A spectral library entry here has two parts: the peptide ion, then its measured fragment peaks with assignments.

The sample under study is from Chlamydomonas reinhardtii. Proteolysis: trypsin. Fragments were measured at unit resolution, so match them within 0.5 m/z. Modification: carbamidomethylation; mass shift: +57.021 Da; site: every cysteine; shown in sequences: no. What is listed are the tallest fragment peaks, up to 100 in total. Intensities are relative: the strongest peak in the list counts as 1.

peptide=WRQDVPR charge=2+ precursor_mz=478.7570
175.1 0.101 <y1>,
255.1 0.073 <y2-NH3>,
272.1 0.089 <y2>,
289.1 0.019,
309.1 0.024,
326.1 0.070 <b2-NH3>,
332.4 0.020,
333.3 0.041,
335.2 0.039,
342.1 0.021,
343.1 0.064 <b2>,
344.1 0.024,
353.1 0.024,
354.2 0.019,
365.2 0.019,
371.2 0.938 <y3>,
372.2 0.186 <y3 M+1>,
377.1 0.020,
384.2 0.032,
385.3 0.039,
390.2 0.096,
391.2 0.054,
392.1 0.039,
393.1 0.021,
397.4 0.019,
413.4 0.022,
417.7 0.018,
418.7 0.018,
421.0 0.036,
421.8 0.021,
425.5 0.017,
427.3 0.030,
428.3 0.041,
429.3 0.031,
439.9 0.024,
443.1 0.019,
444.2 0.019,
446.3 0.022,
447.9 0.022,
449.2 0.033,
450.3 0.030,
451.2 0.023,
456.1 0.019,
456.7 0.024,
457.8 0.045,
458.8 0.038,
460.2 0.040,
461.4 0.236,
462.2 0.094,
463.4 0.018,
464.8 0.018,
465.6 0.024,
466.3 0.078,
467.4 0.063,
468.3 0.021,
469.4 0.163,
470.4 0.258,
471.1 0.033 <b3>,
472.0 0.229,
489.3 0.038,
498.3 0.024,
507.0 0.036,
507.7 0.020,
511.9 0.050,
512.8 0.047,
514.2 0.030,
515.3 0.019,
520.5 0.019,
521.4 0.090,
522.2 0.022,
525.1 0.043,
549.9 0.020,
552.2 0.030,
569.2 0.026 <b4-NH3>,
570.2 0.019,
576.3 0.027,
577.3 0.022,
578.3 0.021,
579.3 0.020,
580.6 0.024,
586.2 1.000 <b4>,
587.2 0.323 <b4 M+1>,
587.9 0.026,
596.3 0.020 <y5-H2O>,
597.2 0.028 <y5-NH3>,
600.8 0.019,
614.2 0.126 <y5>,
615.2 0.050 <y5 M+1>,
619.3 0.029,
631.3 0.049,
645.0 0.019,
654.0 0.033,
668.4 0.019,
685.3 0.174 <b5>,
686.3 0.056 <b5 M+1>,
744.4 0.018,
753.4 0.018,
782.3 0.031 <b6>,
800.3 0.028,
801.3 0.018
Chance of being right: 0.99

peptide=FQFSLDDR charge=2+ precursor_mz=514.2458
165.1 0.053,
171.2 0.016,
175.2 0.015,
225.2 0.024,
242.1 0.035,
248.2 0.010,
259.1 0.093 <b2-NH3>,
260.1 0.019,
270.2 0.039,
276.1 0.442 <b2>,
277.1 0.053,
290.2 0.109 <y2>,
291.2 0.013,
379.5 0.084,
380.4 0.040,
391.8 0.034,
405.2 0.057,
418.4 0.013,
423.2 0.098 <b3>,
424.2 0.023 <b3 M+1>,
428.9 0.064,
429.9 0.014,
431.5 0.018,
432.4 0.014,
440.9 0.053 <y7++>,
445.8 0.012,
447.8 0.012,
454.2 0.011,
457.6 0.017,
459.4 0.010,
462.1 0.014,
468.4 0.012,
474.5 0.015,
477.4 0.011,
486.9 0.010,
487.9 0.011,
489.1 0.016,
492.2 0.025 <b4-H2O>,
495.1 0.013,
496.1 0.050,
497.0 0.101,
499.1 0.011,
501.5 0.014,
502.3 0.115,
503.0 0.034,
505.0 0.093,
505.9 0.252,
507.1 0.013,
548.3 0.012,
578.3 0.011,
594.1 0.010,
605.3 0.233 <y5>,
606.4 0.053,
608.4 0.027,
610.2 0.013,
623.3 0.027 <b5>,
624.4 0.011 <b5 M+1>,
628.6 0.012,
640.9 0.013,
641.7 0.011,
651.2 0.013,
652.1 0.010,
663.6 0.011,
664.7 0.014,
677.1 0.012,
680.3 0.019,
686.1 0.014,
694.2 0.011,
698.1 0.027,
702.0 0.048,
702.9 0.017,
707.6 0.016,
710.7 0.017,
711.5 0.014,
720.0 0.058,
721.0 0.026,
724.1 0.022,
733.3 0.020,
734.4 0.012,
738.4 0.064 <b6>,
739.4 0.022 <b6 M+1>,
742.1 0.024,
752.4 1.000 <y6>,
753.4 0.362 <y6 M+1>,
757.4 0.141,
758.4 0.101,
759.4 0.035,
782.4 0.018,
836.4 0.011,
856.6 0.012
Chance of being right: 0.99

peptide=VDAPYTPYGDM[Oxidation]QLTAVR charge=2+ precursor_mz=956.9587
353.0 0.068,
376.2 0.074,
426.1 0.122,
512.3 0.081,
605.4 0.209,
629.2 0.145 <b6-H2O>,
630.1 0.061 <b6-H2O M+1>,
633.7 0.081,
647.2 0.131 <b6>,
670.4 0.061 <y6-NH3>,
702.3 0.138,
718.2 0.119,
719.1 0.063,
720.3 0.064,
721.4 0.068,
738.3 0.338,
739.2 0.121,
744.8 0.150,
745.6 0.065,
748.4 0.094,
753.6 0.094,
773.5 0.206,
777.1 0.130,
780.2 0.081,
781.4 1.000,
782.3 0.109,
783.2 0.281,
783.8 0.059,
784.5 0.073,
789.2 0.082,
792.4 0.147,
793.3 0.077,
795.6 0.059,
802.3 0.094,
805.3 0.137,
814.5 0.927 <y14++>,
815.3 0.099,
817.3 0.131,
818.3 0.098,
834.6 0.067 <y7>,
840.3 0.081,
850.1 0.706 <y15++>,
884.4 0.147,
887.8 0.058,
900.3 0.098,
904.5 0.081,
907.3 0.119,
908.1 0.237,
914.6 0.154,
916.1 0.124,
922.1 0.078,
925.2 0.157,
926.0 0.132,
930.7 0.066,
932.5 0.088 <y8-NH3>,
933.3 0.093,
934.1 0.072,
938.0 0.096,
938.8 0.258,
939.5 0.276,
948.2 0.100 <p-H2O++>,
950.3 0.117,
977.5 0.060,
1006.5 0.125 <y9>,
1007.6 0.065 <y9 M+1>,
1008.6 0.073,
1036.8 0.060,
1069.5 0.084,
1072.6 0.061,
1074.1 0.076,
1075.8 0.375,
1076.6 0.561,
1077.5 0.141,
1083.3 0.099,
1094.3 0.180,
1097.4 0.234,
1128.5 0.070,
1129.2 0.099,
1157.2 0.071,
1158.7 0.085,
1159.6 0.068,
1163.9 0.095,
1195.8 0.075,
1196.8 0.233,
1202.7 0.074,
1212.4 0.381,
1213.5 0.118,
1257.6 0.143,
1258.6 0.061,
1266.6 0.912 <y11>,
1267.6 0.428 <y11 M+1>,
1268.5 0.059,
1325.4 0.143,
1326.4 0.085,
1367.6 0.189 <y12>,
1368.7 0.121 <y12 M+1>,
1467.6 0.059 <b13>,
1561.7 0.281,
1562.8 0.092,
1739.7 0.077
Chance of being right: 0.99

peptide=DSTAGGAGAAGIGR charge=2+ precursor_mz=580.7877
232.2 0.204 <y2>,
268.1 0.079,
286.2 0.141 <b3-H2O>,
306.2 0.135,
334.2 0.074,
357.1 0.186 <b4-H2O>,
375.2 0.146 <b4>,
394.0 0.307 <y10++>,
394.9 0.189,
402.3 0.394 <y4>,
403.4 0.115 <y4 M+1>,
406.2 0.117,
407.7 0.092,
414.2 0.090 <b5-H2O>,
429.3 0.096,
432.2 0.171 <b5>,
433.3 0.091,
434.2 0.089,
467.7 0.259,
470.9 0.354,
473.3 0.324 <y5>,
474.2 0.084 <y5 M+1>,
478.8 0.122,
479.9 0.333 <y12++>,
489.1 0.092,
505.0 0.141,
510.2 0.130,
515.5 0.098,
516.5 0.074,
524.3 0.139,
525.3 0.078,
532.1 0.074,
538.2 0.159,
542.4 0.191,
543.3 0.073,
544.3 0.166 <y6>,
545.3 0.161,
548.2 0.308,
549.3 0.110,
553.2 0.113,
554.1 0.116,
554.9 0.112,
557.8 0.116,
559.3 0.103,
560.3 0.508 <b7>,
561.4 0.176 <b7 M+1>,
562.8 0.731,
563.5 0.105,
564.2 0.109,
565.3 0.098,
566.2 0.208,
568.2 0.858,
569.1 0.448,
570.0 0.151,
571.0 0.323,
572.0 1.000 <p-H2O++>,
573.2 0.130,
574.2 0.096,
601.3 0.697 <y7>,
602.3 0.210 <y7 M+1>,
616.4 0.078,
617.5 0.094,
619.3 0.142,
629.2 0.235,
645.1 0.086,
652.2 0.098,
653.0 0.118,
660.0 0.104,
668.5 0.111,
669.4 0.081,
670.2 0.134,
672.4 0.186 <y8>,
673.5 0.075 <y8 M+1>,
688.3 0.157 <b9>,
689.4 0.118,
693.6 0.073,
707.7 0.138,
709.0 0.109,
710.0 0.083,
718.6 0.107,
720.6 0.099,
729.4 0.279 <y9>,
730.4 0.086 <y9 M+1>,
731.4 0.094,
732.4 0.102,
733.7 0.146,
741.4 0.124 <b10-H2O>,
756.1 0.231,
757.1 0.141,
758.1 0.089,
759.4 0.210 <b10>,
760.4 0.087 <b10 M+1>,
786.5 0.654 <y10>,
787.5 0.309 <y10 M+1>,
813.5 0.107,
814.4 0.094,
857.5 0.151 <y11>,
911.4 0.090 <b12-H2O>,
929.5 0.351 <b12>,
930.4 0.088 <b12 M+1>
Chance of being right: 0.99